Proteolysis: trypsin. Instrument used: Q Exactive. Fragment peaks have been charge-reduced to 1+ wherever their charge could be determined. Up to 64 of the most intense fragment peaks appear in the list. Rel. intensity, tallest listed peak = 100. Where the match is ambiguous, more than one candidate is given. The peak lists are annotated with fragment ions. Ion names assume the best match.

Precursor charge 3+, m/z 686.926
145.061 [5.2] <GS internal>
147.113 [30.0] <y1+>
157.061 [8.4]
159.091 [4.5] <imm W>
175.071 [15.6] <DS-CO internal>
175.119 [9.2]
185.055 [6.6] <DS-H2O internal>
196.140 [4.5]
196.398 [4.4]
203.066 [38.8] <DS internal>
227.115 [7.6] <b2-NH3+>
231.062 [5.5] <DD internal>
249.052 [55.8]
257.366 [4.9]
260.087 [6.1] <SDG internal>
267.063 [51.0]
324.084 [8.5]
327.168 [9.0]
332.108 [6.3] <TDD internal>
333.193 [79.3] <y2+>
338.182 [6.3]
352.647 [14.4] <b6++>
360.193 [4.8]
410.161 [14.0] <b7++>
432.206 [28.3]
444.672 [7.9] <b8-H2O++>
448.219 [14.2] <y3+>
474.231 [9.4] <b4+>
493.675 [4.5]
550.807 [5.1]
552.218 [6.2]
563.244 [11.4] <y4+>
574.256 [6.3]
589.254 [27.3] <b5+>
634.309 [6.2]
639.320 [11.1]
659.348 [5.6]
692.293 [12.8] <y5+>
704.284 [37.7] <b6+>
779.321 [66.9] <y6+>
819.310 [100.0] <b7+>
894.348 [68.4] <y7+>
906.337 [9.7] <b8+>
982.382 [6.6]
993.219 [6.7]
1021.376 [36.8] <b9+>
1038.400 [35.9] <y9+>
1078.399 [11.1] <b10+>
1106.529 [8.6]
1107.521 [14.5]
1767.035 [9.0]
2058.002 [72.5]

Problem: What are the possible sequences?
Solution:
- SRETDDDSDGSDSEDDWK | 99%

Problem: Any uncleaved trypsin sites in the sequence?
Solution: It contains 1, located after R2.